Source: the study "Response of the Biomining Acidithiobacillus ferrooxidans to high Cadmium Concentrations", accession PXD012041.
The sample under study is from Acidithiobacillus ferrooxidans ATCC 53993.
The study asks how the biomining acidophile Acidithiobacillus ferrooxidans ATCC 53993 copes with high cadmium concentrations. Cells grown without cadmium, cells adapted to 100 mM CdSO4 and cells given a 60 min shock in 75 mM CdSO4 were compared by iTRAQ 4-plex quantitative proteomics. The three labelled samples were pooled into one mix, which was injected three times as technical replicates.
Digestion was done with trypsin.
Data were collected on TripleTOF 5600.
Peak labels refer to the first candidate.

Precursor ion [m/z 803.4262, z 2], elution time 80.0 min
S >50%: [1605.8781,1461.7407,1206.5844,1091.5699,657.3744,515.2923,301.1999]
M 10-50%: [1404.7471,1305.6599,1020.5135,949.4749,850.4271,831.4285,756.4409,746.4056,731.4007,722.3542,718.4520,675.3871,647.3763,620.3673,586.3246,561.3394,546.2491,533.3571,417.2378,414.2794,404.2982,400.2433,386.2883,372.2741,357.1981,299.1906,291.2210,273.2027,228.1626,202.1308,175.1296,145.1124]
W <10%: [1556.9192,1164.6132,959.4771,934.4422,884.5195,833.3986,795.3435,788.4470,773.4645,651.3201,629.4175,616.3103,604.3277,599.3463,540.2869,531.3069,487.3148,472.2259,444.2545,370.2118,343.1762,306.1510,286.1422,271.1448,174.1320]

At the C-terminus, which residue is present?
Arginine (R).

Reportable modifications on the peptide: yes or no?
Yes, it is modified: an iTRAQ 4-plex tag on the N-terminus.

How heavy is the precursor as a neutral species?
1604.838 Da, where the mass equals 2 times (m/z − 1.00728).

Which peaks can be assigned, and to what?
y_6 = 651.32, y_7 = 722.35, y_8 = 850.43, y_9 = 949.47, y_10 = 1020.51, y_11 = 1091.57, y_12 = 1206.58, y_13 = 1305.66, y_14 = 1404.75, b_1 = 202.13, b_2 = 301.20, b_4 = 515.29, b_5 = 586.32, b_6 = 657.37, b_7 = 756.44, y_3-17 = 343.18, y_8-17 = 833.40, a_2 = 273.20, a_3 = 372.27, internal VDA = 286.14

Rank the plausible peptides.
[iTRAQ4plex]-GVVDAAVQAAYGGQR
Match confidence: 0.99

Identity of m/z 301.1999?
The peak at m/z 301.1999 belongs to b_2, i.e. the first 2 residues (GV), charge 1+.

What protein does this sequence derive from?
Isocitrate dehydrogenase [NADP] (DN052_06110, A0A2W1KUY0), residues 46 to 60.

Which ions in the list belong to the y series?
y6, y7, y8, y9, y10, y11, y12, y13 and y14.

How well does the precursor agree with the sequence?
Theoretical m/z = 803.4269, thus error = -0.9 ppm.